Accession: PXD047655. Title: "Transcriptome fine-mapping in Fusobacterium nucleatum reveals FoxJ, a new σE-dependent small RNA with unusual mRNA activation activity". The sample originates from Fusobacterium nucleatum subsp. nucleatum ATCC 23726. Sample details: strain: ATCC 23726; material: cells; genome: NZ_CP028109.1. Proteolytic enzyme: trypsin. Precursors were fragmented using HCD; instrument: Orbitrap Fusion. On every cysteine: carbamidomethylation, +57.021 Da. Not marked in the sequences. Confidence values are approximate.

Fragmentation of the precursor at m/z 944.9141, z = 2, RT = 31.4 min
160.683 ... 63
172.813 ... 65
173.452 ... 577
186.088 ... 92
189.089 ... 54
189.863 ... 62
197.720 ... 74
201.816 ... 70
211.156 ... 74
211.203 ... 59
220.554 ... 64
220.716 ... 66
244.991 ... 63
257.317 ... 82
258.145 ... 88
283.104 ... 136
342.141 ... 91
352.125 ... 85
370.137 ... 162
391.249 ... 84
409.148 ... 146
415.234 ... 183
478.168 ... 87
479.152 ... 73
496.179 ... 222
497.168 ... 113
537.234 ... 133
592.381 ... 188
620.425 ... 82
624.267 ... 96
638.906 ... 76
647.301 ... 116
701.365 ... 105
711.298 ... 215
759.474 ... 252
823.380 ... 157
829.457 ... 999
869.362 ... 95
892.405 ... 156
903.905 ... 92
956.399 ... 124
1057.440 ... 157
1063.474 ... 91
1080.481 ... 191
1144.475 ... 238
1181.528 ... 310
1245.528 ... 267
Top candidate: QGNSGSITSTSSASSNM[+15.9949]EK (0.99)
Elemental formula: C71H121N23O35S; Monoisotopic mass: 1887.8116 Da; Precursor error: +1.1 ppm; Protein match: Complement resistance protein TraT (HMPREF0397_0203, D5RAG8); Position in protein: 186-204; Neutral mass: 1887.814 Da; Order not shown by the fragments: Q1-G2, N3-I7, S12-A13, N16-K19
Marked peaks:
- 186.088: b2
- 258.145: y2-18
- 283.104: b3-17
- 370.137: b4-17
- 537.234: y4
- 624.267: y5
- 647.301: y6-64
- 711.298: y6
- 869.362: y8
- 892.405: y9-64
- 956.399: y9
- 1057.440: y10
- 1080.481: y11-64
- 1144.475: y11
- 1181.528: y12-64
- 1245.528: y12